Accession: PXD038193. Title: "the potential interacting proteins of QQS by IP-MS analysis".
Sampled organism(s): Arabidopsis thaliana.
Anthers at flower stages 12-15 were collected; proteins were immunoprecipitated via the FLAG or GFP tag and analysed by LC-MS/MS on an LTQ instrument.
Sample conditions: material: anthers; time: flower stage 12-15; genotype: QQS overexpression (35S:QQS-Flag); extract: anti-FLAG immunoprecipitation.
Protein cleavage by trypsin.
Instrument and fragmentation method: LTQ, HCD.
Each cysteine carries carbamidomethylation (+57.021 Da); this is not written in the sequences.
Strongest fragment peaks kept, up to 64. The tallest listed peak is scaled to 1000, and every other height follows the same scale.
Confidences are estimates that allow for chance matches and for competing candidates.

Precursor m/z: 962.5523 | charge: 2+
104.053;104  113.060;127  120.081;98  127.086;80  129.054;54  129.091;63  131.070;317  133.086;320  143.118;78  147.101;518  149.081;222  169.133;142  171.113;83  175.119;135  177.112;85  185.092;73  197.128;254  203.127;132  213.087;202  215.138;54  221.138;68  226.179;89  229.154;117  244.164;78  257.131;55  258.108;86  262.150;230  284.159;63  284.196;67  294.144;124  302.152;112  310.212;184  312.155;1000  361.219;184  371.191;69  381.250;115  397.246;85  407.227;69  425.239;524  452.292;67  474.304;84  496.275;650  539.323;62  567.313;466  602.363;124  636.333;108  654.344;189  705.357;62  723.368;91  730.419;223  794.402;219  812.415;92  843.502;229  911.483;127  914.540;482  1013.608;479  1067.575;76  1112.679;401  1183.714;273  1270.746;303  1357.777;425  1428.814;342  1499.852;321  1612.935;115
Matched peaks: {"y1 +R": 175.119, "y2 +S": 262.150, "y3 +V": 361.219, "y4 +I": 474.304, "y5 +Q": 602.363, "y6 +Q": 730.419, "y7 +L": 843.502, "y8 +A": 914.540, "y9 +V": 1013.608, "y10 +V": 1112.679, "y11 +A": 1183.714, "y12 +S": 1270.746, "y13 +S": 1357.777, "y14 +A": 1428.814, "y15 +A": 1499.852, "y16 +L": 1612.935, "b2 +DP": 213.087, "b3 +V": 312.155, "b4 +L": 425.239, "b5 +A": 496.275, "b6 +A": 567.313, "b7 +S": 654.344, "b9 +SA": 812.415, "b10 +V": 911.483, "b3-H2O": 294.144, "b4-H2O": 407.227, "b7-H2O": 636.333, "b8-H2O": 723.368, "b9-H2O": 794.402, "a2": 185.092, "a3": 284.159, "a4": 397.246, "int AV-CO": 143.118, "int PV-CO": 169.133, "int AV": 171.113, "int PV": 197.128, "int VLA": 284.196, "int PVL": 310.212, "int PVLA": 381.250}
Sequence: DPVLAASSAVVALQQIVSR, 99%
Mods: none
Calculated monoisotopic mass: 1923.0789 Da
Matched intensity: 75%
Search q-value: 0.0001
Precursor neutral mass: 1923.090 Da
Residues the ladder does not order: D1-P2